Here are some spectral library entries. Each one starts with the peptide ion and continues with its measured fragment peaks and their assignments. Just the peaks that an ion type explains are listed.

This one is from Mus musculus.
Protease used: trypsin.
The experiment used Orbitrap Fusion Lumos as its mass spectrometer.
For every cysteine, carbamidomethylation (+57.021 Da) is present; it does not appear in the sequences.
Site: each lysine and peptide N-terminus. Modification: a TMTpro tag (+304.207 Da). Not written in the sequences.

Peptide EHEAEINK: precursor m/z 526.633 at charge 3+
#1 102.055	375 imm. E
#2 110.072	821 imm. H
#3 183.077	51 int. EA-H2O
#4 201.088	103 int. EA
#5 286.163	1000 b2++
#6 305.216	265 intact tag
#7 341.678	52 b3-H2O++
#8 350.685	961 b3++
#9 386.203	653 b4++
#10 406.262	88 a1
#11 434.259	786 b1
#12 450.725	260 b5++
#13 451.321	378 y1
#14 543.327	112 a2
#15 548.342	109 y2-NH3
#16 565.366	518 y2
#17 571.316	536 b2
#18 678.446	163 y3
#19 700.359	116 b3
#20 771.392	84 b4
#21 900.445	106 b5
P(correct): 0.99